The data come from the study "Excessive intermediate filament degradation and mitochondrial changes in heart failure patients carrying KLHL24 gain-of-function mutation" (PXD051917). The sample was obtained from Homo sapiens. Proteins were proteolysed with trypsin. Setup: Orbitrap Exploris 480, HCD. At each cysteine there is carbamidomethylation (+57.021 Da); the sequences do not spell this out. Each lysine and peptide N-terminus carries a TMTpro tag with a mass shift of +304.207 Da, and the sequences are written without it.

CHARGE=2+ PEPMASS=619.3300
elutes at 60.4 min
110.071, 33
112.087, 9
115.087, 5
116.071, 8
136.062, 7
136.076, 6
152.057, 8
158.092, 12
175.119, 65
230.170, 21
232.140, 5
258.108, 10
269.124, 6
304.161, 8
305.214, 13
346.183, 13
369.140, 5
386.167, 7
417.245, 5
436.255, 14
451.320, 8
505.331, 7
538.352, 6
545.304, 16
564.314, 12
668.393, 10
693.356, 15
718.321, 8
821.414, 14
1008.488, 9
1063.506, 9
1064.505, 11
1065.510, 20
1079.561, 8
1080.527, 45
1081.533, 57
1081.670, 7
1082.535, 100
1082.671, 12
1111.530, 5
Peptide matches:
1) MQEQLER (99%)
PTMs: only the fixed ones | Bond coverage: 6 of 6 | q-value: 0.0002 | Protein's organism: Homo sapiens | Measured neutral mass: 1236.645 Da | Stretches of unproven order: none
Ion assignments: R-NH3 immonium (112.09), y1-NH3 (158.09), y1 (175.12), y2 (304.16), whole tag (305.21), internal-QEQ (386.17), y3 (417.25), b1 (436.26), y4 (545.30), b2 (564.31), b3 (693.36), b4 (821.41)